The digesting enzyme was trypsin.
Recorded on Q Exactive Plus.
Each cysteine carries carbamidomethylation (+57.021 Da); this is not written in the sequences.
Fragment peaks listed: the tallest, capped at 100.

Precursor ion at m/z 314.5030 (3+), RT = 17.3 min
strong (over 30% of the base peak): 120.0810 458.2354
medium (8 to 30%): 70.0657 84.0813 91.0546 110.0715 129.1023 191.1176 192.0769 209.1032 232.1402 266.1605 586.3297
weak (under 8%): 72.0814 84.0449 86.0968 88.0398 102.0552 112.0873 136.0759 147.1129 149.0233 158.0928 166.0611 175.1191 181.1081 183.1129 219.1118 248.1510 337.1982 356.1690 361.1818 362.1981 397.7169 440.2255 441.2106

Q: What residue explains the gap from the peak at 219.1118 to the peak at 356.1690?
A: Delta = 137.0572; match: histidine (H) (residue mass 137.0589).

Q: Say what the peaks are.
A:
  70.0657 Imm-P
  84.0449 Imm-E-H2O
  84.0813 Imm-K-NH3
  102.0552 Imm-E
  110.0715 Imm-H
  112.0873 Imm-R-NH3
  120.0810 Imm-F
  158.0928 y(1)-NH3
  175.1191 y(1)
  181.1081 int. AH-CO
  191.1176 a(2)
  209.1032 int. AH
  219.1118 b(2)
  232.1402 y(2)
  266.1605 int. HK
  337.1982 int. AHK
  356.1690 b(3)
  361.1818 y(3)
  362.1981 y(6)²⁺
  397.7169 y(7)²⁺
  440.2255 y(4)-H2O
  441.2106 y(4)-NH3
  458.2354 y(4)
  586.3297 y(5)

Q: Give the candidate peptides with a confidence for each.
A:
#1 FAHKPEGR, probability 99%

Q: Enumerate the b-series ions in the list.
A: b2 and b3.